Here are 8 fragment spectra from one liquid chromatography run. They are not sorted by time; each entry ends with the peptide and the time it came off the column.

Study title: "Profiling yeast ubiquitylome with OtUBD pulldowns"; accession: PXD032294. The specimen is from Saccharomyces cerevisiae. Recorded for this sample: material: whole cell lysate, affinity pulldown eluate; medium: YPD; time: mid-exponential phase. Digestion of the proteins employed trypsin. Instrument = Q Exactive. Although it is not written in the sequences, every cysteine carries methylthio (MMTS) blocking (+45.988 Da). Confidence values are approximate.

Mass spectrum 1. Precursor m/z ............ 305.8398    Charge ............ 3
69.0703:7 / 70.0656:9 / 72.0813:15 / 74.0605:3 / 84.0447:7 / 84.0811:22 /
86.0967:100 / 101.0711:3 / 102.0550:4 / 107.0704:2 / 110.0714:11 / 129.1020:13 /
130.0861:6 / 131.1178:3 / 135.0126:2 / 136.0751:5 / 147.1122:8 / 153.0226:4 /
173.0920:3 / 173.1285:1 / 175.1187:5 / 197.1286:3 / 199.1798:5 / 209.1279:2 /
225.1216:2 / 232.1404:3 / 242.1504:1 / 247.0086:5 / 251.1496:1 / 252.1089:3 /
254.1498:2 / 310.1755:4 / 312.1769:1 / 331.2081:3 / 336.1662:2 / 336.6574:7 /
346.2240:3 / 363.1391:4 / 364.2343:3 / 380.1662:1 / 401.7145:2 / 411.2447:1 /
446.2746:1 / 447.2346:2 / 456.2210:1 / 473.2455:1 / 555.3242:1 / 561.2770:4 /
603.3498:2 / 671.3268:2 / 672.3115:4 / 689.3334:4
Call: IIQNHYK (confidence 0.99)
Peak identities: 74.0605 is y1^2+, 84.0447 is immonium Q-NH3, 84.0811 is immonium K-NH3, 86.0967 is immonium L/I, 101.0711 is immonium Q, 110.0714 is immonium H, 129.1020 is y1-H2O, 130.0861 is y1-NH3, 136.0751 is immonium Y, 147.1122 is y1, 199.1798 is a2, 242.1504 is int(IQ), 252.1089 is int(NH), 310.1755 is y2, 336.6574 is y5-NH3^2+, 380.1662 is int(QNH), 401.7145 is y6^2+, 447.2346 is y3, 561.2770 is y4, 672.3115 is y5-NH3, 689.3334 is y5
Eluted at 27.6 min

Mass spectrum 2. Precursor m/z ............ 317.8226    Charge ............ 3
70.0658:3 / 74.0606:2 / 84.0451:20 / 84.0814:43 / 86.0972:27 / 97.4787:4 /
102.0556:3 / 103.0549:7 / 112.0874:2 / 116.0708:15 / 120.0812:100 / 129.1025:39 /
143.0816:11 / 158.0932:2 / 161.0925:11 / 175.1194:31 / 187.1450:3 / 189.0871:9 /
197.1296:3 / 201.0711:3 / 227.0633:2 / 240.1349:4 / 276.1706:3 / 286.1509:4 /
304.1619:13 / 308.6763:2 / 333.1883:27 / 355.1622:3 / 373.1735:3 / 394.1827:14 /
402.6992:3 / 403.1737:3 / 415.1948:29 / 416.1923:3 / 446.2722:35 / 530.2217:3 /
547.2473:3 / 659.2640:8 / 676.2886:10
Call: FKEDQER (confidence 0.99)
Peak identities: 84.0451 is immonium E-H2O, 84.0814 is immonium K-NH3, 102.0556 is immonium E, 112.0874 is immonium R-NH3, 120.0812 is immonium F, 158.0932 is y1-NH3, 175.1194 is y1, 276.1706 is b2, 286.1509 is y2-H2O, 304.1619 is y2, 355.1622 is int(KED-H2O), 373.1735 is int(KED), 394.1827 is y6-NH3^2+, 402.6992 is y6^2+, 415.1948 is y3-NH3, 530.2217 is y4-NH3, 547.2473 is y4, 659.2640 is y5-NH3, 676.2886 is y5
Eluted at 21.7 min

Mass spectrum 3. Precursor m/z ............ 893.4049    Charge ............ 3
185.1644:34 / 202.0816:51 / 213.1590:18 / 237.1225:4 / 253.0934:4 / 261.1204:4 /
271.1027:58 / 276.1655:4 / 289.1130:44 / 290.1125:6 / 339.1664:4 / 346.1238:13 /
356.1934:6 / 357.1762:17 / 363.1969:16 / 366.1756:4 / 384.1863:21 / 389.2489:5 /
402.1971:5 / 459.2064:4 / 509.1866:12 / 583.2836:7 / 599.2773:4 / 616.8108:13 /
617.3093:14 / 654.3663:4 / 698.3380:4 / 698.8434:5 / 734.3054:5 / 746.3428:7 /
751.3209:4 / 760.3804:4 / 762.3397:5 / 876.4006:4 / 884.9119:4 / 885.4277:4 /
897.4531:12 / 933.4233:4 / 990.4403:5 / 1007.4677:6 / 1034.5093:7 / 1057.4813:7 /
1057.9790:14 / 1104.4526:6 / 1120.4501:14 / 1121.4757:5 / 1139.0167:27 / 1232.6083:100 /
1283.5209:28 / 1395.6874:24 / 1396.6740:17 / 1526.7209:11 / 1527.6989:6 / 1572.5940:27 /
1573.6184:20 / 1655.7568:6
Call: SNSIYTEDIEMYPTHNEQHLTR (confidence 0.90)
Peak identities: 202.0816 is b2, 261.1204 is a3, 271.1027 is b3-H2O, 276.1655 is y2, 289.1130 is b3, 346.1238 is int(TED), 384.1863 is b4-H2O, 389.2489 is y3, 402.1971 is b4, 459.2064 is int(TEDI), 509.1866 is int(YTED), 616.8108 is y10^2+, 617.3093 is y10^2+ isotope, 654.3663 is y5, 698.3380 is y11^2+, 698.8434 is y11^2+ isotope, 876.4006 is y14-NH3^2+, 897.4531 is y7, 933.4233 is y15-H2O^2+, 1034.5093 is y8, 1057.4813 is y17^2+, 1057.9790 is y17^2+ isotope, 1139.0167 is y18^2+, 1232.6083 is y10, 1526.7209 is y12, 1655.7568 is y13
Eluted at 95.5 min

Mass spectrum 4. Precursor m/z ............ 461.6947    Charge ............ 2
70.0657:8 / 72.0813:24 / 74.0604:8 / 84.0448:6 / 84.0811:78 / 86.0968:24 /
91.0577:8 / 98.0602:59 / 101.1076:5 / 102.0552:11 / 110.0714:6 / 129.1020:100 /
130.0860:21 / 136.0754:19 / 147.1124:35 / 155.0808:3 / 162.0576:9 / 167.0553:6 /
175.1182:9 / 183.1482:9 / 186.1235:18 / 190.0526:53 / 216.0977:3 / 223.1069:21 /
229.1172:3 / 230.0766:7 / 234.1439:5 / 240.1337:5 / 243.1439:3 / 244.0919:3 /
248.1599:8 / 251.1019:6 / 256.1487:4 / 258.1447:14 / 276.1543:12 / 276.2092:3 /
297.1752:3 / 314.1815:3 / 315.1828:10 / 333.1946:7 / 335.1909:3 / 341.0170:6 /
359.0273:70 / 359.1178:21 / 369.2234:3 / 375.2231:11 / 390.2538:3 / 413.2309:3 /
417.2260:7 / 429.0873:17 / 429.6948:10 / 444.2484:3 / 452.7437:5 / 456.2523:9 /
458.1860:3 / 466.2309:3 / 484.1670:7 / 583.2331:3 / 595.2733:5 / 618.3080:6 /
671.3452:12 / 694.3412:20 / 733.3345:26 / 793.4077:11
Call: (ac)-M(ox)DNEVEK (confidence 0.99)
Peak identities: 72.0813 is immonium V, 84.0448 is immonium E-H2O, 84.0811 is immonium K-NH3, 101.1076 is immonium K, 102.0552 is immonium E, 129.1020 is y1-H2O, 130.0860 is y1-NH3, 147.1124 is y1, 162.0576 is a1, 190.0526 is b1, 258.1447 is y2-H2O, 276.1543 is y2, 359.1178 is int(DNE), 375.2231 is y3, 429.6948 is prec-CH4SO^2+, 458.1860 is int(DNEV), 484.1670 is b4-CH4SO, 583.2331 is b5-CH4SO, 618.3080 is y5, 733.3345 is y6
Eluted at 29.9 min

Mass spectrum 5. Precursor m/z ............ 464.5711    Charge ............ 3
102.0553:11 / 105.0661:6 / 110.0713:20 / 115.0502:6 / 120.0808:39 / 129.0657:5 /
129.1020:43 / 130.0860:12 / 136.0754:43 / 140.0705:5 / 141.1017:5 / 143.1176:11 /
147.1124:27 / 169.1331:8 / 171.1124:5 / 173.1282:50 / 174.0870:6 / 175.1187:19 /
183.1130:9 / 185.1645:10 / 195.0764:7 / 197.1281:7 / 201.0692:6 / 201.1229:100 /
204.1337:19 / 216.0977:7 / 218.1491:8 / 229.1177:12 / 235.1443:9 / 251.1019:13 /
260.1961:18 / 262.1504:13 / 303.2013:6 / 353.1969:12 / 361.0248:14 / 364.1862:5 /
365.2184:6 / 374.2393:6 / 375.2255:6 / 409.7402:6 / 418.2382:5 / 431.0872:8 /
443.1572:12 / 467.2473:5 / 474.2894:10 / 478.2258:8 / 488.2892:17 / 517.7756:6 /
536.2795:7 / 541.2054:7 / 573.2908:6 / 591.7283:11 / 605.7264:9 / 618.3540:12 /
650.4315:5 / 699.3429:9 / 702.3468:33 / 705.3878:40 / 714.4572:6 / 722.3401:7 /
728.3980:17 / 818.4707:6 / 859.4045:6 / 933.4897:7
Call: DLETDISSLKDR (confidence 0.99)
Peak identities: 102.0553 is immonium E, 175.1187 is y1, 201.1229 is a2, 229.1177 is b2, 353.1969 is y6^2+, 409.7402 is y7^2+, 418.2382 is y3, 467.2473 is y8^2+, 517.7756 is y9^2+, 573.2908 is y10-H2O^2+, 618.3540 is y5, 705.3878 is y6, 818.4707 is y7, 933.4897 is y8
Eluted at 102.7 min

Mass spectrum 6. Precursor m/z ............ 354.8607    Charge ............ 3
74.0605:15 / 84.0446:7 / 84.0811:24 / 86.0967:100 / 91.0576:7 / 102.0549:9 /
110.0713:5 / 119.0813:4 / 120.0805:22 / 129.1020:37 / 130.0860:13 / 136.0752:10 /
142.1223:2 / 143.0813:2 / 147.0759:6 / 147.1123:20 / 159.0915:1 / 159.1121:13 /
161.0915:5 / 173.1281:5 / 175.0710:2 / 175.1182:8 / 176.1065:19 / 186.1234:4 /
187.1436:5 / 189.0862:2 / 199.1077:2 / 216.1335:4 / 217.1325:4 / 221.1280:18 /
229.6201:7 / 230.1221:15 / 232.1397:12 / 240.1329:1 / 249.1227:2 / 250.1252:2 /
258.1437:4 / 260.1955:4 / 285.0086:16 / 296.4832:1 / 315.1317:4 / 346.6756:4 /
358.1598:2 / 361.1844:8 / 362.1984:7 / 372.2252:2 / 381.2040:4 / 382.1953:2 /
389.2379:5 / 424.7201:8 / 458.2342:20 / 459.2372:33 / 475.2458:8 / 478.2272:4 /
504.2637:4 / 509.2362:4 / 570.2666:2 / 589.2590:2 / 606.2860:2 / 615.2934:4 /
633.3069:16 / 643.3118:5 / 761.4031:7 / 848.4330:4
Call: ITSKEDLEK (confidence 0.99)
Peak identities: 74.0605 is y1^2+, 84.0446 is immonium E-H2O, 84.0811 is immonium K-NH3, 86.0967 is immonium L/I, 102.0549 is immonium E, 129.1020 is y1-H2O, 130.0860 is y1-NH3, 147.1123 is y1, 187.1436 is a2, 258.1437 is y2-H2O, 358.1598 is int(EDL), 381.2040 is y6^2+, 389.2379 is y3, 424.7201 is y7^2+, 475.2458 is y8^2+, 504.2637 is y4, 615.2934 is y5-H2O, 633.3069 is y5, 761.4031 is y6, 848.4330 is y7
Eluted at 31.1 min

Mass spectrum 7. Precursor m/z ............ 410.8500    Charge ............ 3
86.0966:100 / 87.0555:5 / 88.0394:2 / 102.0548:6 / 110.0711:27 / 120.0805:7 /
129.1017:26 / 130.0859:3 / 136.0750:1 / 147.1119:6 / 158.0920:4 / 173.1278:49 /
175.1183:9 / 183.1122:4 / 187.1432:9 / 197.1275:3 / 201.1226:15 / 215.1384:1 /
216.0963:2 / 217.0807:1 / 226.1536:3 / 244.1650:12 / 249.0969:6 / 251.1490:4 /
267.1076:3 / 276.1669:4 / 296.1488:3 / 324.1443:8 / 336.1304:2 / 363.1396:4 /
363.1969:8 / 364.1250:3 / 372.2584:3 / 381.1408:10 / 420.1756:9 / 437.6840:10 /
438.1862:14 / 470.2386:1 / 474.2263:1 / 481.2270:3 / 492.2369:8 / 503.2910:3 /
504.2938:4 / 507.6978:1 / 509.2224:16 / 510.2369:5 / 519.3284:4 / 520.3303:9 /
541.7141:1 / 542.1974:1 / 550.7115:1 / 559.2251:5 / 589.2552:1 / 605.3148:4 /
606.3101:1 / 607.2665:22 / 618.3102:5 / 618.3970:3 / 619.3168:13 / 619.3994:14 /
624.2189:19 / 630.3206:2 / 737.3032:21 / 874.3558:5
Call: INEHLNEGCR (confidence 0.99)
Peak identities: 86.0966 is immonium L/I, 87.0555 is immonium N, 102.0548 is immonium E, 110.0711 is immonium H, 158.0920 is y1-NH3, 175.1183 is y1, 437.6840 is y7^2+, 550.7115 is y9-NH3^2+, 559.2251 is y9^2+, 624.2189 is y5, 737.3032 is y6, 874.3558 is y7
Eluted at 52.6 min

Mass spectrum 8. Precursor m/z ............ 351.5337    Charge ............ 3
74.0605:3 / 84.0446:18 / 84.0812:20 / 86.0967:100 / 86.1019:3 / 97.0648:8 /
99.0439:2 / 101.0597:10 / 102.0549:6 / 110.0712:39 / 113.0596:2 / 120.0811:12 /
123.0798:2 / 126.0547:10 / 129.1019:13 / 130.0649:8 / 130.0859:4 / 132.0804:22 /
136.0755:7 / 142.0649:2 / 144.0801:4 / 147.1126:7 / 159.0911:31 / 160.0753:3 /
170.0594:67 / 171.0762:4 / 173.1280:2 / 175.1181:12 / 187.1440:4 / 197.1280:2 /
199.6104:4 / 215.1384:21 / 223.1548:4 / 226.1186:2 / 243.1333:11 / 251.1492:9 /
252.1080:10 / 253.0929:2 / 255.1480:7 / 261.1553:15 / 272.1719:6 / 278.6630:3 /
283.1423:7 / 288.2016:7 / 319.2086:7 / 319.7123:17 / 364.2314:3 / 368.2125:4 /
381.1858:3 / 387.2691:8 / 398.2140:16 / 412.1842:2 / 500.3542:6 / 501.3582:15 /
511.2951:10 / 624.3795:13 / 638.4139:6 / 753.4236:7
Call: WLELLHNK (confidence 0.99)
Peak identities: 74.0605 is y1^2+, 84.0446 is immonium E-H2O, 84.0812 is immonium K-NH3, 86.0967 is immonium L/I, 102.0549 is immonium E, 110.0712 is immonium H, 129.1019 is y1-H2O, 130.0859 is y1-NH3, 147.1126 is y1, 159.0911 is immonium W, 199.6104 is y3^2+, 261.1553 is y2, 272.1719 is a2, 364.2314 is int(LLH), 368.2125 is y6-H2O^2+, 381.1858 is y3-NH3, 398.2140 is y3, 511.2951 is y4, 624.3795 is y5, 753.4236 is y6
Eluted at 100.9 min